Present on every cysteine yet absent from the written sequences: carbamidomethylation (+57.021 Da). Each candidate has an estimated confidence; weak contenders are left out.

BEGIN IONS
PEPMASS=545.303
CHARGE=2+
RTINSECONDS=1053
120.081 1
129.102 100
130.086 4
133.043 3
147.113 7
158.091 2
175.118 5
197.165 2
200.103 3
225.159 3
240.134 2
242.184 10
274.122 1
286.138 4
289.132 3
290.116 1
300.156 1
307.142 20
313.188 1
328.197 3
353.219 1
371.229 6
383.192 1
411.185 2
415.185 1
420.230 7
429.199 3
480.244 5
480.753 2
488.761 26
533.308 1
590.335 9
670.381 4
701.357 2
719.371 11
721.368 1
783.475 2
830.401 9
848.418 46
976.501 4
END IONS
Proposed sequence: LKEEGLLCK
How sure: 0.99
Modifications: only the fixed ones | Elemental formula: C47H84N12O15S | Monoisotopic mass: 1088.5900 Da | Share of listed intensity explained: 90% | Backbone bonds with an ion: 8 of 8 | Source protein: Ornithine aminotransferase (rocD, P38021) | Location: 359-367 | Neutral mass: 1088.591 Da
Peaks accounted for: 129.10: y(1)-H2O; 130.09: y(1)-NH3; 133.04: immonium C(cam); 147.11: y(1); 225.16: b(2)-NH3; 242.18: b(2); 274.12: int(LC); 289.13: y(2)-H2O; 290.12: y(2)-NH3; 300.16: int(EGL); 307.14: y(2); 353.22: b(3)-H2O; 371.23: b(3); 420.23: y(3); 429.20: int(EEGL); 480.24: y(8)-NH3²⁺; 488.76: y(8)²⁺; 533.31: y(4); 590.34: y(5); 670.38: b(6); 701.36: y(6)-H2O; 719.37: y(6); 783.48: b(7); 830.40: y(7)-H2O; 848.42: y(7); 976.50: y(8)

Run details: Organism(s): Bacillus subtilis. The sample: strain: NCIB3610. Protease: trypsin. Mass spectrometer used: Q Exactive.